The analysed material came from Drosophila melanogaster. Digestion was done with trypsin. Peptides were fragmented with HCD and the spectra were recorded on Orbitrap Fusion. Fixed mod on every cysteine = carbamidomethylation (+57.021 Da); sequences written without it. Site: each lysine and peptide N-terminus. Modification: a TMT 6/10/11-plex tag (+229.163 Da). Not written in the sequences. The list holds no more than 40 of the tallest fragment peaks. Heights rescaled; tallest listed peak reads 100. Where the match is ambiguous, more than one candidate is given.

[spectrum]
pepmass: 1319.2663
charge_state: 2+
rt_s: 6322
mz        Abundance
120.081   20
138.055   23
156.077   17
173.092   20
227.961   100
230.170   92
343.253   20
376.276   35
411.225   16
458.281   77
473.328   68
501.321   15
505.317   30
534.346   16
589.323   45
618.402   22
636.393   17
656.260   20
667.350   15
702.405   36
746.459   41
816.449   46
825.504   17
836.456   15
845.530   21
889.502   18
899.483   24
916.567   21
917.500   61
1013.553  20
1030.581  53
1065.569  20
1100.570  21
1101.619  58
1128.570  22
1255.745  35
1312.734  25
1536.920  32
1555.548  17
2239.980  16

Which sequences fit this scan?
LDMINTLAPLAPELAVQLEK
Confidence: very high, 99%
Alternatives: n/a

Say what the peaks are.
  376.276 y1
  505.317 y2
  618.402 y3
  746.459 y4
  845.530 y5
  916.567 y6
  1255.745 y9
  1536.920 y12
  343.253 b1
  458.281 b2
  589.323 b3
  702.405 b4
  816.449 b5
  917.500 b6
  1030.581 b7
  1101.619 b8
  899.483 b6-H2O
  1013.553 b7-NH3
  889.502 a6
  411.225 internal LAPE
  230.170 tag ion